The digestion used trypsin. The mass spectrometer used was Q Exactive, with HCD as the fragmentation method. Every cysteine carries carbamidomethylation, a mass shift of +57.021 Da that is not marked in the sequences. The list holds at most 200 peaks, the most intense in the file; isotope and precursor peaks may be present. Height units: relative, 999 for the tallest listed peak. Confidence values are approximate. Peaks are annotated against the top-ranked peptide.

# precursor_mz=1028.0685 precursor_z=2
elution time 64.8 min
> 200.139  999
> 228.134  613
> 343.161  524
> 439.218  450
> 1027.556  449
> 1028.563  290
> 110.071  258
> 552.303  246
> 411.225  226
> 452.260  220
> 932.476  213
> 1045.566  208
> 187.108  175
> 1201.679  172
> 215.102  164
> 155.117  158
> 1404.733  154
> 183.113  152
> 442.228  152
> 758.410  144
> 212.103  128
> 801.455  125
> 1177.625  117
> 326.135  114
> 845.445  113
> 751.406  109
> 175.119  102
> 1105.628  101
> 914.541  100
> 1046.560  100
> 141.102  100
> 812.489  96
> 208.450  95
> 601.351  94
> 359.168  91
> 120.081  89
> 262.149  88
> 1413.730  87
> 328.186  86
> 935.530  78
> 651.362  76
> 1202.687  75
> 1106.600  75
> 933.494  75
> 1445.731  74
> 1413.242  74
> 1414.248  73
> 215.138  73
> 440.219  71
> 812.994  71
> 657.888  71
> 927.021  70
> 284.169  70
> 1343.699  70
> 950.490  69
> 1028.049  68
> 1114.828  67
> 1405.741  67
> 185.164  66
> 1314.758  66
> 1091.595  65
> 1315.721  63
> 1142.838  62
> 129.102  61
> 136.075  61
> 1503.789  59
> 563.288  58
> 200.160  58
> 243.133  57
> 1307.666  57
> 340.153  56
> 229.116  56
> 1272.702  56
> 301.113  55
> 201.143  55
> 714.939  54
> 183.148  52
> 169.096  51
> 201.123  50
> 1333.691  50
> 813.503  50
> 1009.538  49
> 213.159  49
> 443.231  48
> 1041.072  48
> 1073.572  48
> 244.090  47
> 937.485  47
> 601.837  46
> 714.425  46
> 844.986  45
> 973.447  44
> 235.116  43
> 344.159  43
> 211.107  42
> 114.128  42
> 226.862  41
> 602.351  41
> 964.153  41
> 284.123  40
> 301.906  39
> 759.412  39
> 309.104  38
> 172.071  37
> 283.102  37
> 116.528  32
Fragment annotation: 439.218 = b4, 110.071 = H immonium, 552.303 = b5, 411.225 = a4, 452.260 = y4, 932.476 = b9-H2O, 1404.733 = y14, 751.406 = y7, 1105.628 = y11, 328.186 = internal IDV, 935.530 = y9, 651.362 = b6, 440.219 = b4 iso1, 284.169 = y2, 1343.699 = b14-H2O, 950.490 = b9, 1405.741 = y14 iso1, 129.102 = y1-H2O, 563.288 = y5-H2O, 340.153 = b3, 1272.702 = y13-H2O
ID: (-17.03)-QIDVLVNNAGLALGLEPAHK - probable, 90%
Formula: C92H151N25O28; Monoisotopic mass: 2054.1160 Da; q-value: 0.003; Observed mass: 2054.122 Da; Stretches of unproven order: Q1-D3, N7-A9, G10-L11, A12-L13, G14-E16, P17-A18, H19-K20